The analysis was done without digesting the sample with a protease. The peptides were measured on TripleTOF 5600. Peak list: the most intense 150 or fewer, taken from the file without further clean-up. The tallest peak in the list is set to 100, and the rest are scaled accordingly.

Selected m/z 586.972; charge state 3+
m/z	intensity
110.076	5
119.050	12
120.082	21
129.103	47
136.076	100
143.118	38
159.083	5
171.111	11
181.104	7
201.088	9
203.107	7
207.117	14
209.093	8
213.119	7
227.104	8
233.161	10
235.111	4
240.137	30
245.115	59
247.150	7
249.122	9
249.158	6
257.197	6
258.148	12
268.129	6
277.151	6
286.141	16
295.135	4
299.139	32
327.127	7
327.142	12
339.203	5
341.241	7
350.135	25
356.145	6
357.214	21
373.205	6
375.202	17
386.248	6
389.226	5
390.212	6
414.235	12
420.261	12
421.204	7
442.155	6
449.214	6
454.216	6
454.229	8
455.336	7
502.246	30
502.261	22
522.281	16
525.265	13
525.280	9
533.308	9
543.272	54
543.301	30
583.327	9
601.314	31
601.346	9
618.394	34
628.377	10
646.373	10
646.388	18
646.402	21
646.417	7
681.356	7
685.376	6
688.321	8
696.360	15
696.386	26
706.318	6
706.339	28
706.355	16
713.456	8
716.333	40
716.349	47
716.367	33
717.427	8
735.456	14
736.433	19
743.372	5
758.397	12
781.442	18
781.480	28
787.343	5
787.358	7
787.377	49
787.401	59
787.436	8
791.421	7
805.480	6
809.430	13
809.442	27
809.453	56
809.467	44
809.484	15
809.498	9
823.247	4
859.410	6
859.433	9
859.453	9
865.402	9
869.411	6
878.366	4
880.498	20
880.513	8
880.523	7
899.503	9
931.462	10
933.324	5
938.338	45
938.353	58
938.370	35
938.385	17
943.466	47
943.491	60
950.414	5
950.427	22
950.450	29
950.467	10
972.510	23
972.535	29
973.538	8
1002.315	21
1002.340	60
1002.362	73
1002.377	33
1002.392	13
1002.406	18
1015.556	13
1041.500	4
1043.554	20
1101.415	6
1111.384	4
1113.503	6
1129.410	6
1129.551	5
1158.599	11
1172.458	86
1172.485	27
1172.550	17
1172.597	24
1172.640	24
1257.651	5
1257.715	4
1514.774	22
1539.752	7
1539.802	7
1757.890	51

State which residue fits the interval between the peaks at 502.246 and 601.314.
With a residue mass of 99.068, valine (V) matches the gap of 99.068.

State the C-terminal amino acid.
Glutamate, i.e. E.

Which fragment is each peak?
120.082 F immonium, 129.103 b2 2+, 136.076 Y immonium, 227.104 y2-H2O, 245.115 y2, 257.197 b2, 258.148 b4-H2O 2+, 286.141 int. ADV, 339.203 int. VKE-H2O, 350.135 int. YAD, 356.145 y3-H2O, 357.214 int. VKE, 414.235 int. ADVK, 502.246 y4, 522.281 b8 2+, 533.308 b4, 601.314 y5, 618.394 a5, 628.377 b5-H2O, 646.388 b5, 716.349 y6, 787.377 y7, 809.453 b6, 950.450 y8, 972.510 b7, 1015.556 a8, 1043.554 b8, 1113.503 y9, 1158.599 b9, 1257.651 b10, 1514.774 b12

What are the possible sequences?
* KKEFIYYADVKEPE - 0.99

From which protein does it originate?
Ras-related protein Rab-9A (RAB9A, P51151), residues 102 to 115.